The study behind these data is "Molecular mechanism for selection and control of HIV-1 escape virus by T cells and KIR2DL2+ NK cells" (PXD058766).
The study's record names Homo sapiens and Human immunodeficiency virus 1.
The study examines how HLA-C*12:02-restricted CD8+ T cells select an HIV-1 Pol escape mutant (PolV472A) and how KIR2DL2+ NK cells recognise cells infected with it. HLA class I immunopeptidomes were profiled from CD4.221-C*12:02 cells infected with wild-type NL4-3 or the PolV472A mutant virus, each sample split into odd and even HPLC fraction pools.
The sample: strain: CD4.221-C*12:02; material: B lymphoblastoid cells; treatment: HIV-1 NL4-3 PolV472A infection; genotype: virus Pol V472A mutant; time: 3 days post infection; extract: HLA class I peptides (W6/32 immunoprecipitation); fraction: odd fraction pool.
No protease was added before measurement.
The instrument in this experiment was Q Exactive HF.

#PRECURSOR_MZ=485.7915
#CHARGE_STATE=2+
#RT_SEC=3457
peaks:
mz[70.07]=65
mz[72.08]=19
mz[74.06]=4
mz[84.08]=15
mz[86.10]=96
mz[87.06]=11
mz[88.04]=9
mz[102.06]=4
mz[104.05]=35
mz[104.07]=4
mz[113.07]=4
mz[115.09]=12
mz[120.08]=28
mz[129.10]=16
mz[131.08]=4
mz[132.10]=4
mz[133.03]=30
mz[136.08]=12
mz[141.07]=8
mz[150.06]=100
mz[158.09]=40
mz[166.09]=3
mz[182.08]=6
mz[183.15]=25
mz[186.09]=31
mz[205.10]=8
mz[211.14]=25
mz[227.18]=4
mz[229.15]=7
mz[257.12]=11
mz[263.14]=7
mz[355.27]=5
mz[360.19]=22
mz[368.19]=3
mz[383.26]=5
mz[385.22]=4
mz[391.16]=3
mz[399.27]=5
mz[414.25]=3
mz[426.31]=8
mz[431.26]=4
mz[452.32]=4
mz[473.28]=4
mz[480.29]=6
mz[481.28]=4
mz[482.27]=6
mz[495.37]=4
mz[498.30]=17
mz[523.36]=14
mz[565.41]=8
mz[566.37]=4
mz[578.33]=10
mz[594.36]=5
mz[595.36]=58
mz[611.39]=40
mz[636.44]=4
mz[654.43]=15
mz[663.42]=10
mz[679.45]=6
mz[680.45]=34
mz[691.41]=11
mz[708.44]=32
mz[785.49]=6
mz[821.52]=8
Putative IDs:
1) NAAKILPIM, 99%
Chemical formula: C44H79N11O11S
Theoretical neutral mass: 969.5681 Da
Explained intensity: 67%
Cleavages seen: 7 of 8
From protein: Serine/threonine-protein phosphatase 2A 56 kDa regulatory subunit gamma isoform (PPP2R5C, Q13362)
Protein positions: 362-370
Species: Homo sapiens
Precursor neutral mass: 969.568 Da
Fragment ions:
y1: 150.06
y2: 263.14
y3: 360.19
y4: 473.28
y7: 785.49
b2: 186.09
b3: 257.12
b4: 385.22
b5: 498.30
b6: 611.39
b7: 708.44
b8: 821.52
b4-NH3: 368.19
b5-H2O: 480.29
b5-NH3: 481.28
b6-NH3: 594.36
b7-NH3: 691.41
a1: 87.06
a2: 158.09
a7: 680.45
int LP-CO: 183.15
int LP: 211.14
int IL: 227.18
int KIL: 355.27
int AKIL: 426.31
int KILP: 452.32
imm P: 70.07
imm K-NH3: 84.08
imm L/I: 86.10
imm M: 104.05